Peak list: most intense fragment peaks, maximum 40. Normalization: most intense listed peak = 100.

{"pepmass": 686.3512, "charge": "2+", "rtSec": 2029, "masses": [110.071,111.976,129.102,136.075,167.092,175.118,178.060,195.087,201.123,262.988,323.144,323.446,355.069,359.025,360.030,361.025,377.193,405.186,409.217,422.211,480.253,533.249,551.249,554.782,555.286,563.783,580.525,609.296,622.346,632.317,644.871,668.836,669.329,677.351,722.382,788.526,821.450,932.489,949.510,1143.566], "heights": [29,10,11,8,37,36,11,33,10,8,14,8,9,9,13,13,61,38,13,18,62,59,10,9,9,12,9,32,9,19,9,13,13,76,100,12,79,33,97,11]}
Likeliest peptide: Q(+0.98)VGHQVLEAYAR [very strong, 98%]
Molecular formula: C60H94N18O19
Calculated monoisotopic mass: 1370.6943 Da
Precursor error: -4.7 ppm
Backbone bonds with an ion: 8 of 11
Protein: Ubiquitin carboxyl-terminal hydrolase 38 (USP38, Q8NB14)
Residues: 59-70
Taxon: Homo sapiens
Neutral mass: 1370.688 Da
Labelled peaks: 175.118 [y1] | 409.217 [y3] | 480.253 [y4] | 609.296 [y5] | 722.382 [y6] | 821.450 [y7] | 949.510 [y8] | 551.249 [b5] | 563.783 [b10 2+] | 932.489 [y8-NH3] | 405.186 [b4-H2O] | 533.249 [b5-H2O] | 632.317 [b6-H2O] | 201.123 [a2] | 677.351 [prec-H2O 2+] | 167.092 [int(GH-CO)] | 195.087 [int(GH)] | 323.144 [int(GHQ)] | 422.211 [int(VGHQ)] | 110.071 [immonium H] | 136.075 [immonium Y]

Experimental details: Sample: Homo sapiens. Digestion enzyme: trypsin. MS2 fragmentation method: HCD.